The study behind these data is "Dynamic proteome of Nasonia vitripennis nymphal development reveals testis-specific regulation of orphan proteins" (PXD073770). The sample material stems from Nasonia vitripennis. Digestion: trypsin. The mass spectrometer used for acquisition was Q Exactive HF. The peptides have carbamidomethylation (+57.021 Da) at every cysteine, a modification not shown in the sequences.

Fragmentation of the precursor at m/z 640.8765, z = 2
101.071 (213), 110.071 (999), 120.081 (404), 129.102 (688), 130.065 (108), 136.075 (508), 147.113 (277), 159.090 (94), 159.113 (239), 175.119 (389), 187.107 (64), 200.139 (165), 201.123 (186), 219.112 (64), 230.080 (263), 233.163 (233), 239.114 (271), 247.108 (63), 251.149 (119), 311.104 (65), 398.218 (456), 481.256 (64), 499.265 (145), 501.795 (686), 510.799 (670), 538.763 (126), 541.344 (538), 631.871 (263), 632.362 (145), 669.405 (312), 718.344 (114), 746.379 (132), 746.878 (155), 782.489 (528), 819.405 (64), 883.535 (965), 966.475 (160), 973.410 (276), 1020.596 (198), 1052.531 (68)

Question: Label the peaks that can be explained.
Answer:
175.119,y1+
541.344,y5+
669.405,y6+
782.489,y7+
883.535,y8+
1020.596,y9+
510.799,y9++
398.218,b3+
499.265,b4+
501.795,y9-H2O++
481.256,b4-H2O+
233.163,a2+
631.871,precursor-H2O++
632.362,precursor-NH3++
239.114,internal HT
251.149,internal LH
101.071,immonium Q
110.071,immonium H
120.081,immonium F

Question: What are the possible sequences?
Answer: FLHTLQPGVIR 99%

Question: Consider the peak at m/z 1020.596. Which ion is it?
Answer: That's y9+ at m/z 1020.596, in other words the last 9 residues (HTLQPGVIR), charge 1+.

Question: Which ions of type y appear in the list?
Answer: y1, y5, y6, y7, y8 and y9.

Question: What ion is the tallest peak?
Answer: The ion at m/z 110.071 is immonium H, corresponding to the immonium ion of histidine.